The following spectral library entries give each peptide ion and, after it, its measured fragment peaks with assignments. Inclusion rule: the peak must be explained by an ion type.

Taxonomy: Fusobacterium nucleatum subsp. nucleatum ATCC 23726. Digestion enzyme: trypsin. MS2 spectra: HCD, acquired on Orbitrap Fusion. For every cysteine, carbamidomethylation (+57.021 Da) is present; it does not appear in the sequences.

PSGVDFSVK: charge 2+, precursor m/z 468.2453
120.08 939 Imm-F
129.10 999 y1-H2O
130.09 541 y1-NH3
147.11 760 y1
157.10 390 a2
185.09 176 b2
226.12 195 internal-SGV-H2O
242.11 108 b3
244.13 149 internal-SGV
246.18 172 y2
272.12 163 internal-GVD
332.13 130 internal-DFS-H2O
333.21 265 y3
350.14 101 internal-DFS
359.16 200 internal-SGVD
456.21 134 b5
480.28 234 y4
595.31 116 y5
751.40 140 y7
838.44 395 y8
Confidence in the match: 99%

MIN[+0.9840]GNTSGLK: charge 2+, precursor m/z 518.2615
104.05 256 Imm-M
129.10 168 y1-H2O
130.09 90 y1-NH3
147.11 169 y1
217.14 999 a2
245.13 45 b2
260.20 51 y2
317.22 109 y3
404.25 129 y4
505.30 67 y5
676.37 151 y7
774.37 56 y8-NH3
791.39 529 y8
904.47 70 y9
Confidence in the match: 98%

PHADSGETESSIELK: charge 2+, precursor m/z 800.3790
147.11 618 y1
207.12 180 a2
235.12 999 b2
242.19 107 y2-H2O
260.20 379 y2
306.16 89 b3
371.23 164 y3-H2O
389.24 110 y3
421.18 91 b4
497.20 105 b10-H2O 2+
506.20 82 b10 2+
676.39 95 y6
694.28 95 b7
751.85 228 y14 2+
1080.42 116 b11-H2O
1098.44 98 b11
1179.57 123 y11
1294.60 168 y12
1340.56 111 b13
1365.64 296 y13
Confidence in the match: 99%